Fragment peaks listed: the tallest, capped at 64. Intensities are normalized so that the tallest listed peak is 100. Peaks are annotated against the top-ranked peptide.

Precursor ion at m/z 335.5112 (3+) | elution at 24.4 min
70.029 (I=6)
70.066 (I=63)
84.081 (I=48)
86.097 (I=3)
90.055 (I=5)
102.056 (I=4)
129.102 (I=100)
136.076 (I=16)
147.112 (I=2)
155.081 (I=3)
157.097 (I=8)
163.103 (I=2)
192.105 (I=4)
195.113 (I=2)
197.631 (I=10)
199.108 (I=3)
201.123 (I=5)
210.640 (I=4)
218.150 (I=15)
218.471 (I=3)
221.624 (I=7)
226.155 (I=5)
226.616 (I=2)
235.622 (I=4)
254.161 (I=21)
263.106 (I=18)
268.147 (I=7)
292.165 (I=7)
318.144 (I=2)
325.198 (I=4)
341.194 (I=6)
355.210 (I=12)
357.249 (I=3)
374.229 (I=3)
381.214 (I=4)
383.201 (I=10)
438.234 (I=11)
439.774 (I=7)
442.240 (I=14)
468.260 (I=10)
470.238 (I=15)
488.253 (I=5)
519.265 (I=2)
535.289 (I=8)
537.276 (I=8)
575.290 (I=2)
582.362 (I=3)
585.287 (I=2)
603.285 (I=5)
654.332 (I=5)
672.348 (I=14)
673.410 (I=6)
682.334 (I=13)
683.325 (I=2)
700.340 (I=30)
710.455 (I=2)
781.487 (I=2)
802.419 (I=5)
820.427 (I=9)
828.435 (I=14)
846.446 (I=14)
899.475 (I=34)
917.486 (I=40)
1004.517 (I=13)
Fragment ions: 90.055 = y1 +A | 218.150 = y2 +K | 381.214 = y3 +Y | 438.234 = y4 +G | 535.289 = y5 +P | 268.147 = y5^2+ | 820.427 = y7 +RE | 917.486 = y8 +P | 341.194 = b3 +SPR | 470.238 = b4 +E | 235.622 = b4^2+ | 201.123 = y2-NH3 | 802.419 = y7-H2O | 899.475 = y8-H2O | 226.616 = b4-H2O^2+ | 157.097 = a2 | 442.240 = a4 | 1004.517 = p | 318.144 = internal PGY | 383.201 = internal PRE | 537.276 = internal PREPG | 700.340 = internal PREPGY | 70.066 = P immonium | 84.081 = K-NH3 immonium | 102.056 = E immonium | 136.076 = Y immonium
Proposed sequence: SPREPGYKA
Estimated probability: 99%
Formula: C44H69N13O14 | Precursor error: +3.1 ppm | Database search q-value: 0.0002 | From protein: Thyroid hormone receptor-associated protein 3 (THRAP3, Q9Y2W1) | Location: 698-706 | Taxon: Homo sapiens | Neutral mass: 1003.512 Da | Residues whose order the peaks leave open: none

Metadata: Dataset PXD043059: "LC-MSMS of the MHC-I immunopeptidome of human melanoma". Sample origin: Homo sapiens. Sample details: extract: MHC class I immunoprecipitated peptides. Digestion: none; peptides measured without protease treatment. Acquired on orbitrap.